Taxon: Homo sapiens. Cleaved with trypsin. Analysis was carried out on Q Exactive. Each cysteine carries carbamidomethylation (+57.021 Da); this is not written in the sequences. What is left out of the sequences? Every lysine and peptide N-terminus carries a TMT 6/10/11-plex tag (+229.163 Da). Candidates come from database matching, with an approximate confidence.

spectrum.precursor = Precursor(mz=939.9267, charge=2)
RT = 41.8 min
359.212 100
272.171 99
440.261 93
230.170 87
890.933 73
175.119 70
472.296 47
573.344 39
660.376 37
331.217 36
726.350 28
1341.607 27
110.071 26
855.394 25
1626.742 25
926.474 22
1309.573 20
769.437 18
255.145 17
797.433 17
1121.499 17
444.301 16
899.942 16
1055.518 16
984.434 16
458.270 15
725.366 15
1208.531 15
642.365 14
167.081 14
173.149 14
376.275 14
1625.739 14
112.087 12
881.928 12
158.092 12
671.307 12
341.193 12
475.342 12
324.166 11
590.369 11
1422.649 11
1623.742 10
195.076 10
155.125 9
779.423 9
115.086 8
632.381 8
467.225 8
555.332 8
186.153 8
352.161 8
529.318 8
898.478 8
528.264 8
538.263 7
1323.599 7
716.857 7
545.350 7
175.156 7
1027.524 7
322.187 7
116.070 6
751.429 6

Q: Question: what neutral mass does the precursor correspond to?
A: 1877.839 Da, where the mass equals 2 times (m/z − 1.00728).

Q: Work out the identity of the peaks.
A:
175.119 y1
272.171 y2
359.212 b1
472.296 b2
573.344 b3
660.376 b4
797.433 b5
926.474 b6
1055.518 b7
528.264 b7++
1341.607 b11
671.307 b11++
158.092 y1-NH3
255.145 y2-NH3
341.193 y3-H3PO4
440.261 y4-H3PO4
726.350 y8-H3PO4
855.394 y9-H3PO4
984.434 y10-H3PO4
1121.499 y11-H3PO4
1208.531 y12-H3PO4
1309.573 y13-H3PO4
555.332 b3-H2O
642.365 b4-H2O
779.423 b5-H2O
1323.599 b11-H2O
331.217 a1
444.301 a2
545.350 a3
632.381 a4
769.437 a5
898.478 a6
1027.524 a7
890.933 p-H3PO4++
110.071 immonium H
112.087 immonium R-NH3
230.170 tag ion

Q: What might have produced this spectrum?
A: {"EITSHEEGGGDVS[Phospho]PR": "99%"}